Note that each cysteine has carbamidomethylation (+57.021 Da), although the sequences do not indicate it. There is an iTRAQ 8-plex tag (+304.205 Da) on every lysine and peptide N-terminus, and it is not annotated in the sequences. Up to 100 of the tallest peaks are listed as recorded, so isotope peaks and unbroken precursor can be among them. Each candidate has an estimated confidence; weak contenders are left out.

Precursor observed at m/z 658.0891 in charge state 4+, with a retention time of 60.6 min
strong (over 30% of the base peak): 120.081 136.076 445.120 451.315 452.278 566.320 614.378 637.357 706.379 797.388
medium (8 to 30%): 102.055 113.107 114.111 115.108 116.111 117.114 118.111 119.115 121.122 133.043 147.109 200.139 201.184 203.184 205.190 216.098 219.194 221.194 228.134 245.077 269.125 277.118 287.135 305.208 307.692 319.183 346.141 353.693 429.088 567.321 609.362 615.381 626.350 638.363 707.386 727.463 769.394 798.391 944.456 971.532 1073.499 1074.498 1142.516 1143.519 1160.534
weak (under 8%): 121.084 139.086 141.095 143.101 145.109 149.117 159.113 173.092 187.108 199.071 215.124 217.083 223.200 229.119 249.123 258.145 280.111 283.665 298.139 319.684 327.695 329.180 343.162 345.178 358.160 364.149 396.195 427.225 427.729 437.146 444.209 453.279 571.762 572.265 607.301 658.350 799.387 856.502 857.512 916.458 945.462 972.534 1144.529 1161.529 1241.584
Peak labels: 451.315 = y1, 614.378 = y2, 307.692 = y2^2, 727.463 = y3, 856.502 = y4, 971.532 = y5, 452.278 = b1, 566.320 = b2, 637.357 = b3, 797.388 = b4, 944.456 = b5, 1073.499 = b6, 1160.534 = b7, 1142.516 = b7-18, 1241.584 = b8-18, 609.362 = a3, 769.394 = a4, 916.458 = a5, 159.113 = int. SV-28, 173.092 = int. AT, 187.108 = int. SV, 199.071 = int. ES-18, 200.139 = int. NI-28, 216.098 = int. TN, 217.083 = int. ES, 228.134 = int. NI, 229.119 = int. ID, 245.077 = int. DE, 249.123 = int. FE-28, 258.145 = int. SVA, 269.125 = int. ATN-18, 277.118 = int. FE, 287.135 = int. ATN, 329.180 = int. TNI, 343.162 = int. NID, 346.141 = int. FES-18, 358.160 = int. IDE, 364.149 = int. FES, 437.146 = int. CFE, 444.209 = int. TNID, 102.055 = imm. E, 133.043 = imm. C(cam), 136.076 = imm. Y, 305.208 = whole tag, 113.107 = reporter, 114.111 = reporter, 115.108 = reporter, 116.111 = reporter, 117.114 = reporter, 118.111 = reporter, 119.115 = reporter, 121.122 = reporter, 453.279 = b1 M+1, 567.321 = b2 M+1, 615.381 = y2 M+1, 638.363 = b3 M+1, 798.391 = b4 M+1, 799.387 = b4 M+2, 857.512 = y4 M+1, 945.462 = b5 M+1, 972.534 = y5 M+1, 1074.498 = b6 M+1, 1143.519 = b7-18 M+1, 1144.529 = b7-18 M+2, 1161.529 = b7 M+1
First choice: FNACFESVATNIDEIYK [almost certain]
Calculated mass: 2628.3355 Da | Share of listed intensity explained: 71% | Backbone bonds with an ion: 12 of 16 | Protein: Structural maintenance of chromosomes protein 1A (Smc1a, Q9Z1M9)

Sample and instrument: The sample was sourced from Rattus rattus. Experimental condition: material: INS-1E insulinoma cells; strain: INS-1E. enzyme=trypsin. Spectra were acquired by HCD fragmentation; the instrument was LTQ Orbitrap Velos.